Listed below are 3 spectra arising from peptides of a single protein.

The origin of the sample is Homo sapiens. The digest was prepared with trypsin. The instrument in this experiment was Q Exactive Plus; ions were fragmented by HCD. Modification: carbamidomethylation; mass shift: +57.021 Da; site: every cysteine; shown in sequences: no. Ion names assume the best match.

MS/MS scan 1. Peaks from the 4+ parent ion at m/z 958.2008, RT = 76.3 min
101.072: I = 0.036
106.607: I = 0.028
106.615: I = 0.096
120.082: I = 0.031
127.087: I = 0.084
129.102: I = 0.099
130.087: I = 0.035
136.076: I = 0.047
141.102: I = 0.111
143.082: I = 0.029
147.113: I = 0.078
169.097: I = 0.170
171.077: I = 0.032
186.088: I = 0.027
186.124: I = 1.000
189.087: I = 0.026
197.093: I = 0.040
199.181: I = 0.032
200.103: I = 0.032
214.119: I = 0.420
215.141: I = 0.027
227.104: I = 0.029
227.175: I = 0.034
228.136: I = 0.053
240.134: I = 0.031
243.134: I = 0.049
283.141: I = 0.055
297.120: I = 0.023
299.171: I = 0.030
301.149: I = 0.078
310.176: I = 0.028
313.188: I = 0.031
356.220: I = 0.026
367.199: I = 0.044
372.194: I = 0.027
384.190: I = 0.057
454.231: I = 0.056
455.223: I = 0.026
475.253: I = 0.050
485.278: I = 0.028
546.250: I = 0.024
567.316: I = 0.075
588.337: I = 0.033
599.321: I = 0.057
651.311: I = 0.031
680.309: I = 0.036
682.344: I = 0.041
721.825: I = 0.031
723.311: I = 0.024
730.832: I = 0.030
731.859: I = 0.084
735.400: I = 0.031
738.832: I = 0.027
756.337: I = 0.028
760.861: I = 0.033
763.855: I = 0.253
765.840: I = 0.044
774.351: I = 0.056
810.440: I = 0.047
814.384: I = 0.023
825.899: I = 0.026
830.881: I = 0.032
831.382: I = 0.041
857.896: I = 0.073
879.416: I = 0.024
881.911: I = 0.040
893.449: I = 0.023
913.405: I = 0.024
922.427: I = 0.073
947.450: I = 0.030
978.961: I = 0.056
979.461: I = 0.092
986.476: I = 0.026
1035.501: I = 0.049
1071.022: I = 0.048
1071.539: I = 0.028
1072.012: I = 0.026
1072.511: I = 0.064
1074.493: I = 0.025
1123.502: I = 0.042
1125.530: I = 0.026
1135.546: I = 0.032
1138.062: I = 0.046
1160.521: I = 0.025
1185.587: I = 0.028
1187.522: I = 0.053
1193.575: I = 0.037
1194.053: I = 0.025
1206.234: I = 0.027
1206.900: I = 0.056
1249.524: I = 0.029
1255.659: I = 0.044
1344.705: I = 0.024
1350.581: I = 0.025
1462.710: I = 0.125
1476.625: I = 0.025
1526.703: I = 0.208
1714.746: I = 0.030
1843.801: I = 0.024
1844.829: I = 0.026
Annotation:
147.11	y_1
310.18	y_2
367.20	y_3
454.23	y_4
567.32	y_5
682.34	y_6
810.44	y_7
1072.51	y_9
1187.52	y_10
1526.70	y_13
763.86	y_13++
814.38	y_14++
857.90	y_15++
1843.80	y_16
922.43	y_16++
978.96	y_17++
1035.50	y_18++
1071.02	y_19++
1206.23	y_33+++
214.12	b_2
301.15	b_3
546.25	b_6
129.10	y_1-H2O
130.09	y_1-NH3
1462.71	y_13-CH4SO
731.86	y_13-CH4SO++
825.90	y_15-CH4SO++
913.41	y_16-H2O++
197.09	b_2-NH3
283.14	b_3-H2O
384.19	b_4-H2O
723.31	b_14-NH3++
186.12	a_2
171.08	ST-H2O internal
189.09	ST internal
199.18	II-CO internal
200.10	QA internal
215.14	IE-CO internal
227.10	PE internal
227.18	II internal
228.14	VQ internal
243.13	IE internal
299.17	VQA internal
313.19	QAI internal
356.22	IIE internal
101.07	imm Q
136.08	imm Y
979.46	y_17++ M+1
Possible peptides:
  NVSTGSAENEEKSEVQAIIESTPELDM[Oxidation]DKDLSGYK, probability 99%

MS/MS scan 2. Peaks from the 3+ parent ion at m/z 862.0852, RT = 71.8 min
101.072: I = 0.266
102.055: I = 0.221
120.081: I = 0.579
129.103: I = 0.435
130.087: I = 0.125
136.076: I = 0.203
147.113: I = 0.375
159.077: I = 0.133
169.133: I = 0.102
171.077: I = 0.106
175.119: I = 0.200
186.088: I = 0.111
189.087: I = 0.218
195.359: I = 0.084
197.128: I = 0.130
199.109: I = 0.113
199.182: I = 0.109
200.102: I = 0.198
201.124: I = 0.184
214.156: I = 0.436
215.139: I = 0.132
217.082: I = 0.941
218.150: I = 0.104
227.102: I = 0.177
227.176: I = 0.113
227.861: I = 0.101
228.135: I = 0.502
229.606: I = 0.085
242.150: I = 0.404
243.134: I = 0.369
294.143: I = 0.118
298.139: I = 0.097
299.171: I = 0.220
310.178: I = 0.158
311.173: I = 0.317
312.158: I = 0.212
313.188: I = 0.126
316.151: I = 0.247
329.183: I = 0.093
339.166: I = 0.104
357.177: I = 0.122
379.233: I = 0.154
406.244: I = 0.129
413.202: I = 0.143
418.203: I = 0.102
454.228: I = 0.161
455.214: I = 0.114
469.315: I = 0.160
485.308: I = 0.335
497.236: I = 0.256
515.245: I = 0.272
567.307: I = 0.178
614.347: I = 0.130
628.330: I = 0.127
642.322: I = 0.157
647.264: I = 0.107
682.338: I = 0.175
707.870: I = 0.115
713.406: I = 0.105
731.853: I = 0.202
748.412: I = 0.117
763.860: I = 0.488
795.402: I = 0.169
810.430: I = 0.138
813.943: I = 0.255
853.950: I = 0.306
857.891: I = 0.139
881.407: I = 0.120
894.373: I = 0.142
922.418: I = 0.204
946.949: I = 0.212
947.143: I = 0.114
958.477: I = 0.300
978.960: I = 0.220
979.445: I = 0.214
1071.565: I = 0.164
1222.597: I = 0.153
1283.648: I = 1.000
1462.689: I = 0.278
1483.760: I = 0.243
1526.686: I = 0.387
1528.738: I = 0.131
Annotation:
147.11	y_1
310.18	y_2
454.23	y_4
567.31	y_5
682.34	y_6
810.43	y_7
1526.69	y_13
763.86	y_13++
857.89	y_15++
922.42	y_16++
978.96	y_17++
217.08	b_2
316.15	b_3
515.25	b_5
628.33	b_6
129.10	y_1-H2O
130.09	y_1-NH3
731.85	y_13-CH4SO++
298.14	b_3-H2O
497.24	b_5-H2O
189.09	a_2
299.17	VQA internal
313.19	QAI internal
339.17	EVQ-H2O internal
357.18	EVQ internal
455.21	PELD internal
101.07	imm Q
102.06	imm E
136.08	imm Y
Possible peptides:
  SEVQAIIESTPELDM[Oxidation]DKDLSGYK, probability 99%

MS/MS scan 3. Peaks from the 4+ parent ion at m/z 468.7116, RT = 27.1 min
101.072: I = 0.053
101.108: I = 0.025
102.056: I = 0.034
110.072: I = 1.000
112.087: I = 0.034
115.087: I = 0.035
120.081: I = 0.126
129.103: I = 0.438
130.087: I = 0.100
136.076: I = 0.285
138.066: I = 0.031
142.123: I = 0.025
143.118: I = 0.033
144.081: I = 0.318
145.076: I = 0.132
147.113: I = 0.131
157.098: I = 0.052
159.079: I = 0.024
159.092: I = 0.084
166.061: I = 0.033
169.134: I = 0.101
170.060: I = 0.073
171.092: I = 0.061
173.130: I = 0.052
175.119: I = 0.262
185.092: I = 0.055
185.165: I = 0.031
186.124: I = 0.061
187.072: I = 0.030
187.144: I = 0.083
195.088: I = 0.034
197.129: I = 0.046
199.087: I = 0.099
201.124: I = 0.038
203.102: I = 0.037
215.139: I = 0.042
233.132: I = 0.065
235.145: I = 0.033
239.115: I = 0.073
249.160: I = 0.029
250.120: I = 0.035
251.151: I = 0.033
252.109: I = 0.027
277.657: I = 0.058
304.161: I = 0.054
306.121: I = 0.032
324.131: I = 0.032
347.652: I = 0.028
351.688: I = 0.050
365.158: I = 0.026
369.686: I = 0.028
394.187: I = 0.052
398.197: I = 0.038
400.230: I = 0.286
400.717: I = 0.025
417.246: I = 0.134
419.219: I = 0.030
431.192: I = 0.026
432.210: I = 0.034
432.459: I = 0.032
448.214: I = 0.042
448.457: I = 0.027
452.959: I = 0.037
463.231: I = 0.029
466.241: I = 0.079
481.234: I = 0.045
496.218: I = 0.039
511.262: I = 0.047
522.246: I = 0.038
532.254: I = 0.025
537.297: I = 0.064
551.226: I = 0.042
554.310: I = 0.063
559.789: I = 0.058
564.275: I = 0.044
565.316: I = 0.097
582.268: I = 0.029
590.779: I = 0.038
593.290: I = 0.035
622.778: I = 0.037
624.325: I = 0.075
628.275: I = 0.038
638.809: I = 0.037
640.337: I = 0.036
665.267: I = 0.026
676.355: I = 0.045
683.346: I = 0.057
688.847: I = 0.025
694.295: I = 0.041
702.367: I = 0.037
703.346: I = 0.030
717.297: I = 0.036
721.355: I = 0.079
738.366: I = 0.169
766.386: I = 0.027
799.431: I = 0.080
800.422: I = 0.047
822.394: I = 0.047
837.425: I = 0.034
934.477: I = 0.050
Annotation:
175.12	y_1
304.16	y_2
417.25	y_3
554.31	y_4
277.66	y_4++
683.35	y_5
622.78	y_9++
239.12	b_2
628.28	b_5
766.39	y_6-CH4SO
590.78	y_9-CH4SO++
564.28	b_5-CH4SO
431.19	b_7-H2O++
102.06	imm E
110.07	imm H
112.09	imm R-NH3
136.08	imm Y
Possible peptides:
  HTEM[Oxidation]IHNYM[Oxidation]EHLER, probability 99%

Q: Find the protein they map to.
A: C-Jun-amino-terminal kinase-interacting protein 4 (SPAG9, O60271).

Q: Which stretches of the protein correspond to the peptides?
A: HTEMIHNYMEHLER (163-176), NVSTGSAENEEKSEVQAIIESTPELDMDKDLSGYK (327-361), SEVQAIIESTPELDMDKDLSGYK (339-361).

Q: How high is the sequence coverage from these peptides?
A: That is 49 of 1321 residues, so 4%.